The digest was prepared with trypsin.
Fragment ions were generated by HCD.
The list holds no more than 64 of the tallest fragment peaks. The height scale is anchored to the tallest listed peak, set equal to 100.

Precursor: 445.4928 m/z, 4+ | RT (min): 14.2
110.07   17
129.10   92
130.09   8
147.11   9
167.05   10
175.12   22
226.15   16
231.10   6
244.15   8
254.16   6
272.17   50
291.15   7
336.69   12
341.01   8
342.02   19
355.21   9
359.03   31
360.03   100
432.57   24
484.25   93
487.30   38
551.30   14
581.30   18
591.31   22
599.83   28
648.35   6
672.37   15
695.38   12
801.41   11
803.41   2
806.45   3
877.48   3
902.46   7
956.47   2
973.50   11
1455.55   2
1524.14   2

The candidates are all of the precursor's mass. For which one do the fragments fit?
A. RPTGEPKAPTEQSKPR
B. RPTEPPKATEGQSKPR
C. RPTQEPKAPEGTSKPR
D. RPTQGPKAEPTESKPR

Answer: B

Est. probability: 99%
Explained peaks: 175.12 -> y1 +R | 272.17 -> y2 +P | 487.30 -> y4 +SK | 244.15 -> y4^2 | 672.37 -> y6 +GQ | 336.69 -> y6^2 | 801.41 -> y7 +E | 902.46 -> y8 +T | 973.50 -> y9 +A | 551.30 -> y10^2 +K | 599.83 -> y11^2 +P | 648.35 -> y12^2 +P | 432.57 -> y12^3 | 254.16 -> b2 +RP | 355.21 -> b3 +T | 484.25 -> b4 +E | 581.30 -> b5 +P | 291.15 -> b5^2 | 806.45 -> b7 +PK | 877.48 -> b8 +A | 956.47 -> y9-NH3 | 591.31 -> y11-NH3^2 | 803.41 -> y15-NH3^2 | 226.15 -> int. PK | 231.10 -> int. TE